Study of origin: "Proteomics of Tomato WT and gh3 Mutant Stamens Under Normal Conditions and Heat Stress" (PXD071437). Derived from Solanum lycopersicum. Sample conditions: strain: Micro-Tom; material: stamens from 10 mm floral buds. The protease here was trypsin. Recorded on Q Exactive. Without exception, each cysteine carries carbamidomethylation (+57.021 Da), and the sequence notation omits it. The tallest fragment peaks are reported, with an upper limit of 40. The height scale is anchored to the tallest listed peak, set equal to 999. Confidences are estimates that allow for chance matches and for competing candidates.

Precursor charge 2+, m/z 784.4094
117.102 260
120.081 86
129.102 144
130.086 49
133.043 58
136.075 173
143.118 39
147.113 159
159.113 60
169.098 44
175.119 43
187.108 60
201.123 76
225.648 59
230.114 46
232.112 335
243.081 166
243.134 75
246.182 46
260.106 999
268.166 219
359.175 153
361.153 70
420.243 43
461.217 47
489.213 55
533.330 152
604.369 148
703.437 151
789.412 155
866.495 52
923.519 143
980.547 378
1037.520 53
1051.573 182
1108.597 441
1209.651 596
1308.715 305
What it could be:
#1 VCVTGGAGYIGSSLVK [0.98]
Mods: only the fixed ones; Formula: C68H114N18O22S; Calculated mass: 1566.8076 Da; Mass error: -2.1 ppm; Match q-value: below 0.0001
What each peak is:
260.106  b2
1209.651  y13
1108.597  y12
232.112  a2
1308.715  y14
1051.573  y11
136.075  immonium Y
147.113  y1
359.175  b3
533.330  y5
703.437  y7
129.102  y1-H2O
923.519  y9
201.123  int(VT)
361.153  int(CVT)
133.043  immonium C(cam)
866.495  y8
130.086  y1-NH3
246.182  y2